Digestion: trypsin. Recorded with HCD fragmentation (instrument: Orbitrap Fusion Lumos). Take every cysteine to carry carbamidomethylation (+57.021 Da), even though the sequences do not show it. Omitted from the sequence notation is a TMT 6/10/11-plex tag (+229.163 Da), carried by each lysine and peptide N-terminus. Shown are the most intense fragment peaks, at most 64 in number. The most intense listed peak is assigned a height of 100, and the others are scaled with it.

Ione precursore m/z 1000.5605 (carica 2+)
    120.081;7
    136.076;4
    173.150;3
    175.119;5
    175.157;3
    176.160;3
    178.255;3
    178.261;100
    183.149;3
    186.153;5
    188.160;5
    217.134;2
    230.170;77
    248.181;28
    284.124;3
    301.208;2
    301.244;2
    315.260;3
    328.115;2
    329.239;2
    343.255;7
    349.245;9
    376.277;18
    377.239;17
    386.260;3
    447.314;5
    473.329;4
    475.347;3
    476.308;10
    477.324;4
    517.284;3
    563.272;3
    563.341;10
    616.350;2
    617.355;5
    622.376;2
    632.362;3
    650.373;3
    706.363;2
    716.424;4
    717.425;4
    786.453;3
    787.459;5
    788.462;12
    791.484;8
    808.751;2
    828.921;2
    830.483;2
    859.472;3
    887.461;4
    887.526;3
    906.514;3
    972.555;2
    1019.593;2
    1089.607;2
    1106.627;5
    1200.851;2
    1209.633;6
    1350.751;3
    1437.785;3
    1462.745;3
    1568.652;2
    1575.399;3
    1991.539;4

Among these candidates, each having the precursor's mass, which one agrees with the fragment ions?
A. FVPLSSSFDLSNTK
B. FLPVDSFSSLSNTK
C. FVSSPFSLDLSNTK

C (FVSSPFSLDLSNTK). The matched b and y ions number 7 for A, 5 for B and 13 for C.

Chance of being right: 99%
Labelled peaks: {"120.081": "imm F", "230.170": "tag ion", "349.245": "a1", "376.277": "y1", "377.239": "b1", "476.308": "b2", "477.324": "y2", "563.341": "b3", "622.376": "a4", "632.362": "b4-H2O", "650.373": "b4", "791.484": "y5", "906.514": "y6", "1019.593": "y7", "1089.607": "y8-NH3", "1106.627": "y8", "1209.633": "b9", "1350.751": "y10", "1437.785": "y11"}